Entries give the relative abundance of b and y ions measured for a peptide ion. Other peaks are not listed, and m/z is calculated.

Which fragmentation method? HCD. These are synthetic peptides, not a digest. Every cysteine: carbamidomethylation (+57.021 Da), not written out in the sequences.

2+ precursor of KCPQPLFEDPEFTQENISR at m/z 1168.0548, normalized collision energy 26
[175.119,30] = y1
[262.151,40] = y2
[289.133,130] = b2
[489.278,40] = y4
[514.244,150] = b4
[724.381,50] = b6
[871.449,50] = b7
[911.436,290] = y15++
[980.941,30] = b16++
[994.495,40] = y8
[1000.492,60] = b8
[1023.992,760] = y17++
[1104.007,300] = y18++
[1115.519,600] = b9
[1220.591,1000] = y10
[1335.618,180] = y11
[1341.614,40] = b11
[1464.660,130] = y12
[1611.729,110] = y13
[1724.813,40] = y14
[1821.865,340] = y15

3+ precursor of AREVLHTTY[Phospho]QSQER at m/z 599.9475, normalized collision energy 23
[175.119,180] = y1
[353.703,670] = b6++
[404.227,640] = b7++
[454.751,180] = b8++
[496.198,110] = y7++
[519.252,330] = y4
[546.721,1000] = y8++
[569.341,360] = b5
[576.266,210] = b9++
[615.251,300] = y9++
[640.295,110] = b10++
[647.311,270] = y5
[706.399,620] = b6
[785.849,100] = y12++
[812.362,260] = b13++
[890.340,350] = y6
[991.388,410] = y7
[1092.436,310] = y8

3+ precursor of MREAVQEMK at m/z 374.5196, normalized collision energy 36
[147.113,600] = y1
[209.099,70] = b3++
[244.618,30] = b4++
[278.153,420] = y2
[288.149,340] = b2
[294.152,10] = b5++
[407.196,60] = y3
[417.191,880] = b3
[488.229,1000] = b4
[535.254,80] = y4
[587.297,180] = b5

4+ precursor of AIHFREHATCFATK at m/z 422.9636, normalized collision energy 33
[147.113,1000] = y1
[185.128,200] = b2
[248.160,700] = y2
[297.824,60] = b7+++
[313.182,30] = b5++
[313.652,50] = y5++
[319.198,600] = y3
[322.187,250] = b3
[377.703,20] = b6++
[446.233,570] = b7++
[466.266,350] = y4
[481.751,420] = b8++
[502.242,300] = y12+++
[532.275,310] = b9++
[539.937,30] = y13+++
[610.796,50] = y10++
[612.291,180] = b10++
[626.297,220] = y5
[684.330,170] = y11++
[685.825,50] = b11++
[727.344,90] = y6
[754.399,120] = b6
[798.381,30] = y7
[891.458,60] = b7
[962.495,30] = b8

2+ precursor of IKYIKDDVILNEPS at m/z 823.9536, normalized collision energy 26
[106.050,40] = y1
[203.103,1000] = y2
[242.186,90] = b2
[332.145,70] = y3
[405.250,50] = b3
[446.188,30] = y4
[518.334,30] = b4
[544.821,20] = b9++
[559.272,50] = y5
[601.363,30] = b10++
[646.429,20] = b5
[658.385,90] = b11++
[672.356,30] = y6
[722.906,320] = b12++
[771.425,60] = y7
[876.483,30] = b7
[975.551,110] = b8
[1088.635,190] = b9
[1129.573,20] = y10
[1201.719,140] = b10
[1315.762,90] = b11
[1405.721,60] = y12
[1444.805,390] = b12